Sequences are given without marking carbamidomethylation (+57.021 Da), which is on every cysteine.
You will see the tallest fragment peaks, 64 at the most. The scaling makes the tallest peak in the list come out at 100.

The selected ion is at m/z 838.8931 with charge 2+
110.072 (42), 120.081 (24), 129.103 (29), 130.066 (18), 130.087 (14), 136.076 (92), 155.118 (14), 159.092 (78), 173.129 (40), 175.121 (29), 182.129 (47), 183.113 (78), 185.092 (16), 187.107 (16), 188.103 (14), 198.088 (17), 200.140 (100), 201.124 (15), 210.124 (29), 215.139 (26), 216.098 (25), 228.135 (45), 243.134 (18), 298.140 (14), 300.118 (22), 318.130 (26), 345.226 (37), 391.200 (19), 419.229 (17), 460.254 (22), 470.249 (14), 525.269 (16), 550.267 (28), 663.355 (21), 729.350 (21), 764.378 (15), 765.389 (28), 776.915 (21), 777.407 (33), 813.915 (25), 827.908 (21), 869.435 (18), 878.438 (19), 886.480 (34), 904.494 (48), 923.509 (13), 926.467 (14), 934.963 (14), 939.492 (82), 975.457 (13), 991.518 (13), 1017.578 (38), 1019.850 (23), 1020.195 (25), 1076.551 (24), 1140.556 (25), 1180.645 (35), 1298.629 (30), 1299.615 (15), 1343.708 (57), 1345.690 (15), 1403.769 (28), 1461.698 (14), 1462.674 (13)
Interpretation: NTYGTGCFLLMNTGK (confident, 99%)
Modifications: only the fixed ones
Formula: C72H113N19O23S2
Calculated monoisotopic mass: 1675.7698 Da
Share of listed intensity explained: 21%
Backbone bonds with an ion: 7 of 14
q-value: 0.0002
Ions assigned: y4 at 419.229, y5 at 550.267, y6 at 663.355, y8 at 923.509, y10 at 1140.556, y12 at 1298.629, y13 at 1461.698, b2 at 216.098, y1-H2O at 129.103, y1-NH3 at 130.087, y2-NH3 at 187.107, b2-H2O at 198.088, a2 at 188.103, immonium F at 120.081, immonium Y at 136.076

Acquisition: Digestion of the proteins employed trypsin. MS2 spectra: HCD, acquired on Orbitrap Fusion Lumos.